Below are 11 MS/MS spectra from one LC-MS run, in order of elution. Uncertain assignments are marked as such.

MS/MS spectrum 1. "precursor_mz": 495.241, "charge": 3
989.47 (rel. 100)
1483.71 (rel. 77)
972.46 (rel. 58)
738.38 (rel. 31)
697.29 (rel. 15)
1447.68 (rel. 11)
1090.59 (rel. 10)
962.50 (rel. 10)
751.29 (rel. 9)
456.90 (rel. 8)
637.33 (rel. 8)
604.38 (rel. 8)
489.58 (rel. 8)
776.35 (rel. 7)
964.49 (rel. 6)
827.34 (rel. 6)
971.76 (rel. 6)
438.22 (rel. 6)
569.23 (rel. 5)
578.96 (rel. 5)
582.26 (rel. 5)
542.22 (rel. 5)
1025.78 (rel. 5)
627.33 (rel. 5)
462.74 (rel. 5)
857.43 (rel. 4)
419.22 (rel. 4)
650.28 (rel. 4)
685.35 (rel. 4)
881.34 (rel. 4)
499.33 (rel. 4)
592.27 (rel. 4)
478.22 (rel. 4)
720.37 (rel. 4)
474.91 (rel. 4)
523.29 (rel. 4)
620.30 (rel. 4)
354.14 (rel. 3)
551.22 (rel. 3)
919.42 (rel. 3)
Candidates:
1. DDYKNDESTKLR [0.90]
Peak labels: 604.38 -> y5, 962.50 -> y8, 1090.59 -> y9, 627.33 -> y10(2+), 456.90 -> y11(3+), 751.29 -> b6, 499.33 -> y4-18, 1483.71 -> prec

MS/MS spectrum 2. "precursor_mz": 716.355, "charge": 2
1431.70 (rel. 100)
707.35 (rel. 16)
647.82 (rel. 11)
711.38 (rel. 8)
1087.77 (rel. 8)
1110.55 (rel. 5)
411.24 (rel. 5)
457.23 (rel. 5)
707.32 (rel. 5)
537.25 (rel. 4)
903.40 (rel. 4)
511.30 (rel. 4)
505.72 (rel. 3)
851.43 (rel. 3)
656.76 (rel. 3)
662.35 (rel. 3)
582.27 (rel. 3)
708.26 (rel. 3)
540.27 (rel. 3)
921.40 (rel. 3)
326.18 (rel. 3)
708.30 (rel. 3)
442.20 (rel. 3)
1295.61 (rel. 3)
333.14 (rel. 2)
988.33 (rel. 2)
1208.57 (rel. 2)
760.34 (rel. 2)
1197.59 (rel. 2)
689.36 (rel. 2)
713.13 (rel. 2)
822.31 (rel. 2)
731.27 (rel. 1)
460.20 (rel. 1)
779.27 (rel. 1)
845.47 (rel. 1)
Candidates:
1. HPSDAAAAAEPPAAR [0.90]
Peak labels: 511.30 -> y5, 711.38 -> y7, 1110.55 -> y12, 1197.59 -> y13, 647.82 -> y14(2+), 921.40 -> b10, 903.40 -> b10-18, 707.35 -> prec-18(2+), 1431.70 -> prec

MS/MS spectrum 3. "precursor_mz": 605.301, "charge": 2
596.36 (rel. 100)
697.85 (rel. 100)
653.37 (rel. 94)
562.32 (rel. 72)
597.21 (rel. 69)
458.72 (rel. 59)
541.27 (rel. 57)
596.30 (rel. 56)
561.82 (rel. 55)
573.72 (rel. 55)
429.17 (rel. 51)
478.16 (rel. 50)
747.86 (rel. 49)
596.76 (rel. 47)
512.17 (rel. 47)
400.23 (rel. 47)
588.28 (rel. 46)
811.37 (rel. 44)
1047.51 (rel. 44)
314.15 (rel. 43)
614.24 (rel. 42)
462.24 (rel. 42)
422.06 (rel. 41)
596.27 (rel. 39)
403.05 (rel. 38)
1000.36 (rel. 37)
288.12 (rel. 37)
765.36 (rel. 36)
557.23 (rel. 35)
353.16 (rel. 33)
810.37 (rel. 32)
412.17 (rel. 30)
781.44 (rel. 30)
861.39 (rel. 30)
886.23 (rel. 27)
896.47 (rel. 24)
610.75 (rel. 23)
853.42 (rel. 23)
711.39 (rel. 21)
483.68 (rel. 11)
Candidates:
1. GAGGADAGGPVAPGR [0.90]
Peak labels: 400.23 -> y4, 596.36 -> y6, 653.37 -> y7, 781.44 -> y9, 896.47 -> y10, 541.27 -> y13(2+), 314.15 -> b5, 429.17 -> b6, 557.23 -> b8, 810.37 -> b11, 596.30 -> prec-18(2+)

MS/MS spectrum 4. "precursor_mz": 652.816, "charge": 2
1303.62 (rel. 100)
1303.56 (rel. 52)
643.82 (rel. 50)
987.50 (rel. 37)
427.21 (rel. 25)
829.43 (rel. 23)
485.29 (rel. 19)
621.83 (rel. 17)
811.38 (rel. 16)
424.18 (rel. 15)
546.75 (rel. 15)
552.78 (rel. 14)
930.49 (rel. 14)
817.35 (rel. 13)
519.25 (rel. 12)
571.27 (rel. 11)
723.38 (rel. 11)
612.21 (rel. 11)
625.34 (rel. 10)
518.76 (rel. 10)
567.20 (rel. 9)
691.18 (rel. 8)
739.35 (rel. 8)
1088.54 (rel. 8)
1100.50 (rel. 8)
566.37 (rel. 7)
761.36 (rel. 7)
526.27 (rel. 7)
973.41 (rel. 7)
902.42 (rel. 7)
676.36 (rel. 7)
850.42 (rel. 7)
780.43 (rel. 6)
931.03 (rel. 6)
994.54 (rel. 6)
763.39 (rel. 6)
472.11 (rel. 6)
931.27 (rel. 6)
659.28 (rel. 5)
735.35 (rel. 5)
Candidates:
1. ESTGTGFVVHDR [0.99]
Peak labels: 427.21 -> y3, 526.27 -> y4, 625.34 -> y5, 829.43 -> y7, 930.49 -> y8, 987.50 -> y9, 1088.54 -> y10, 643.82 -> prec-18(2+)

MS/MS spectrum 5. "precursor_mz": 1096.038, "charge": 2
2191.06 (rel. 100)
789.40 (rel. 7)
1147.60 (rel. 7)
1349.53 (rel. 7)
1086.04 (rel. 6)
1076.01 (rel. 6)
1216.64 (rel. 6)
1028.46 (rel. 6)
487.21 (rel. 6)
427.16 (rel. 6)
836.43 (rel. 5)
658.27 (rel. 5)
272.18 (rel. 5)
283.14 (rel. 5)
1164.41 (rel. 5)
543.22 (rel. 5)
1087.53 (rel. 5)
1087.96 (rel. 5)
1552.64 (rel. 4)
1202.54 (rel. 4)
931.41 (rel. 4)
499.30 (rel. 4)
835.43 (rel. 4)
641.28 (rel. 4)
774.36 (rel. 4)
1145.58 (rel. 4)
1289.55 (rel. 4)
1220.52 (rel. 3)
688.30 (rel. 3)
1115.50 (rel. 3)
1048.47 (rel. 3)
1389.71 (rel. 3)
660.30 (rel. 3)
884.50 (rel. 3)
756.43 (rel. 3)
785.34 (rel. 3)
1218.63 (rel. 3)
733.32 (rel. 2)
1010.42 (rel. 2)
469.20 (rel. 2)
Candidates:
1. LGGSGDATSGTAASSSGAAVSGAVPR [0.90]
Peak labels: 272.18 -> y2, 499.30 -> y5, 756.43 -> y8, 884.50 -> y10, 1145.58 -> y13, 1216.64 -> y14, 487.21 -> b6, 1220.52 -> b15, 469.20 -> b6-18, 641.28 -> b8-18, 785.34 -> b10-18, 1028.46 -> b13-18, 1115.50 -> b14-18, 1202.54 -> b15-18, 1289.55 -> b16-18, 1087.53 -> prec-17(2+)

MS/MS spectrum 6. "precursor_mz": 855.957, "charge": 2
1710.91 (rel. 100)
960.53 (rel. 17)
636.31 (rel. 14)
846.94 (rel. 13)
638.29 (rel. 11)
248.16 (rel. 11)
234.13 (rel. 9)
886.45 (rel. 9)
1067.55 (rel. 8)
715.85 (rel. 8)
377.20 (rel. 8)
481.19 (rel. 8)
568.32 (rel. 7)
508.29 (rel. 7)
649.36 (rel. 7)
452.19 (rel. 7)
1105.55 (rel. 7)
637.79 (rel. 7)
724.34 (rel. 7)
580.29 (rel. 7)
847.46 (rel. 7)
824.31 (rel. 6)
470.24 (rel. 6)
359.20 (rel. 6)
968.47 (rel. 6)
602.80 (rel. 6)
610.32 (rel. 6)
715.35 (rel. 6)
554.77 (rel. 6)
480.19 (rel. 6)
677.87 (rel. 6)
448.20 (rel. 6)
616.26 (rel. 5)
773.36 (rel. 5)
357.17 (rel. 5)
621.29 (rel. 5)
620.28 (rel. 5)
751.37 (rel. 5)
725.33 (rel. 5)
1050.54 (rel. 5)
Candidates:
1. GAEVGSHILSGNVLETK [0.90]
Peak labels: 248.16 -> y2, 847.46 -> y8, 960.53 -> y9, 649.36 -> y12(2+), 677.87 -> y13(2+), 638.29 -> b7, 751.37 -> b8, 359.20 -> y3-18, 620.28 -> b7-18, 1105.55 -> b12-17, 602.80 -> b13-17(2+), 846.94 -> prec-18(2+), 1710.91 -> prec

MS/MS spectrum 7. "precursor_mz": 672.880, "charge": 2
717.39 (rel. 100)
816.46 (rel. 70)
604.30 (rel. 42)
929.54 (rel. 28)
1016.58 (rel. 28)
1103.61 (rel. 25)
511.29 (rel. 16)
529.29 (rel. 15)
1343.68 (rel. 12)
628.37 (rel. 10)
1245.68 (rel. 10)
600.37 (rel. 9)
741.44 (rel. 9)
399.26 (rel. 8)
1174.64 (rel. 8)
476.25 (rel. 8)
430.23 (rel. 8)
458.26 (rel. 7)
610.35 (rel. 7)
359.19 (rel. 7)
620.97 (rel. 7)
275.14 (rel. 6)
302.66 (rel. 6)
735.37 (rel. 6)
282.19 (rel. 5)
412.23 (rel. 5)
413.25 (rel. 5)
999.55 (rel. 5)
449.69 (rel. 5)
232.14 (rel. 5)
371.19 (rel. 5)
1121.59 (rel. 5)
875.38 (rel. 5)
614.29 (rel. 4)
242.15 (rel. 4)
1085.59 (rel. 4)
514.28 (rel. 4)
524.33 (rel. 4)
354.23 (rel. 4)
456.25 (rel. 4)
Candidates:
1. VAASSLVLQDVSR [0.99]
Peak labels: 476.25 -> y4, 604.30 -> y5, 717.39 -> y6, 359.19 -> y6(2+), 816.46 -> y7, 929.54 -> y8, 1016.58 -> y9, 1103.61 -> y10, 1174.64 -> y11, 1245.68 -> y12, 242.15 -> b3, 529.29 -> b6, 628.37 -> b7, 741.44 -> b8, 999.55 -> y9-17, 1085.59 -> y10-18, 511.29 -> b6-18, 610.35 -> b7-18, 600.37 -> a7, 456.25 -> int(VLQD)

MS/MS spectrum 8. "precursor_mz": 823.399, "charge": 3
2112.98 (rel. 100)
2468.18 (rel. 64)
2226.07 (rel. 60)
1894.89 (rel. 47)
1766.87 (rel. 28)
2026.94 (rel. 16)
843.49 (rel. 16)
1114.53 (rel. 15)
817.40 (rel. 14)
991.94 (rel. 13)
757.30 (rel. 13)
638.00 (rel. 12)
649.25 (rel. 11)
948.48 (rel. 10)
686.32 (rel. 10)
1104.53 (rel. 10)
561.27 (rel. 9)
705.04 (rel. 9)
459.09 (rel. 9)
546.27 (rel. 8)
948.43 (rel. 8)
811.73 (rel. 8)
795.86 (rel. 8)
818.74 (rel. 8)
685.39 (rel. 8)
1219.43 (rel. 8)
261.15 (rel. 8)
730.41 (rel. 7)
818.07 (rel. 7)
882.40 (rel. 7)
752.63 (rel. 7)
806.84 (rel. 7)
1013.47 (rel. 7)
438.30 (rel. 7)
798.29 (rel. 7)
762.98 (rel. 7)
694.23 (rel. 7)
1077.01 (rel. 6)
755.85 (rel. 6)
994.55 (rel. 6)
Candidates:
1. ELLSMEEM[Oxidation]NTKDTSLDQLLNK [0.60]
2. ELLSM[Oxidation]EEMNTKDTSLDQLLNK [0.30]
Same sequence; the site is what is uncertain.
Peak labels (best match): 261.15 -> y2, 730.41 -> y6, 843.49 -> y7, 1894.89 -> y16, 1013.47 -> y17(2+), 2112.98 -> y18, 2226.07 -> y19, 1104.53 -> b19(2+), 817.40 -> prec-18(3+), 2468.18 -> prec

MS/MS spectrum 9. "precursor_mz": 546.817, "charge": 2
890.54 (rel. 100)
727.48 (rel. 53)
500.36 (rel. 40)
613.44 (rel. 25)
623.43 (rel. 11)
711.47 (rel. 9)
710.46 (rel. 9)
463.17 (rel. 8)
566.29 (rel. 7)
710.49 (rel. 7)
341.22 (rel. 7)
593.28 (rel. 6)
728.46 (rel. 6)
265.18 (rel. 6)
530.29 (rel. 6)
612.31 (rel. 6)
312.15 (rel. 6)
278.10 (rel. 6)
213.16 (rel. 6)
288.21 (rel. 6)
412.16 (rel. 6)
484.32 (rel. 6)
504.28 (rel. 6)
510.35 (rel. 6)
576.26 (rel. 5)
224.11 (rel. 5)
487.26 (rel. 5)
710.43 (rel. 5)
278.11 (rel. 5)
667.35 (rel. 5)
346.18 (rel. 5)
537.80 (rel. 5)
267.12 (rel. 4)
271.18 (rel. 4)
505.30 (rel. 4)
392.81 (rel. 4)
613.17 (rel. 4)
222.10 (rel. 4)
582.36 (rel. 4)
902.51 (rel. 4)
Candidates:
1. AMYNLLVLR [0.99]
Peak labels: 500.36 -> y4, 613.44 -> y5, 727.48 -> y6, 890.54 -> y7, 593.28 -> b5, 271.18 -> y2-17, 710.46 -> y6-17, 463.17 -> b4-17, 576.26 -> b5-17, 213.16 -> int(LV), 278.11 -> int(YN), 504.28 -> int(YNLL)

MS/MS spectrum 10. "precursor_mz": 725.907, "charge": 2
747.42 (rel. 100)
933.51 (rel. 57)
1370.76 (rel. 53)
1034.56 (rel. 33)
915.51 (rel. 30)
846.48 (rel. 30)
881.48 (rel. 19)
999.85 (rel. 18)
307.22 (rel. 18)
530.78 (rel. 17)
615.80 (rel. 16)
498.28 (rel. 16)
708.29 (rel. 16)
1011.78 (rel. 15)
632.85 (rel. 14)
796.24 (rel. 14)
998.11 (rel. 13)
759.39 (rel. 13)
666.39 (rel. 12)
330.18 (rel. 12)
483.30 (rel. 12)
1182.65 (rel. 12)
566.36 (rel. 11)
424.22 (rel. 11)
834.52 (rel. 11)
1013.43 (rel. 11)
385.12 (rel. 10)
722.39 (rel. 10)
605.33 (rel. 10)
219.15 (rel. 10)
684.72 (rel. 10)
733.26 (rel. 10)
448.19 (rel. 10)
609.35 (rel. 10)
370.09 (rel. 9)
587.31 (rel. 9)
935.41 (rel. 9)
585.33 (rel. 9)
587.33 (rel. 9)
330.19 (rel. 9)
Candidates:
1. VAVFTSVPIAGSFR [0.90]
Peak labels: 747.42 -> y7, 846.48 -> y8, 933.51 -> y9, 1034.56 -> y10, 605.33 -> b6, 915.51 -> y9-18, 587.33 -> b6-18

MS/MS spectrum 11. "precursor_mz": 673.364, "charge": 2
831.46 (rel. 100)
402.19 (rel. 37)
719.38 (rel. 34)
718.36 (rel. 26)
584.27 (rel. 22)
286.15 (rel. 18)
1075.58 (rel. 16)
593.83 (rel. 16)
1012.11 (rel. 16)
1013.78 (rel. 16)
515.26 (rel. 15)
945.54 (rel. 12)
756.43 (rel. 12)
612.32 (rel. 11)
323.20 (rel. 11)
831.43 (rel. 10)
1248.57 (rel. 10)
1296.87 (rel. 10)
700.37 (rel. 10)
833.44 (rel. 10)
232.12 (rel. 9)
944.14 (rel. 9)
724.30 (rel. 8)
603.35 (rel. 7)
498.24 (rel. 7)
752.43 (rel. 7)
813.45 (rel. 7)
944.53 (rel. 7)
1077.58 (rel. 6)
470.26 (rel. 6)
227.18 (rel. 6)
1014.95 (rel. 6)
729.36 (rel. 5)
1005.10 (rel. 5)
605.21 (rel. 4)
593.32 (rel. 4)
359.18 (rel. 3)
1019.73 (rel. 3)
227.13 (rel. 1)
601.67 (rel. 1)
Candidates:
1. AAQMLIDVLTDR [0.90]
Peak labels: 603.35 -> y5, 718.36 -> y6, 831.46 -> y7, 944.53 -> y8, 1075.58 -> y9, 402.19 -> b4, 515.26 -> b5, 700.37 -> y6-18, 813.45 -> y7-18, 593.32 -> y10-18(2+), 498.24 -> b5-17

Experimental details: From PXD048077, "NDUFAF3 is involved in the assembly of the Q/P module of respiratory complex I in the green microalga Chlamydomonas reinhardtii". Source organism: Chlamydomonas reinhardtii. Conditions of this sample: material: purified mitochondria; extract: immunoprecipitation eluate. Digestion protease: trypsin. The instrument used was Q Exactive.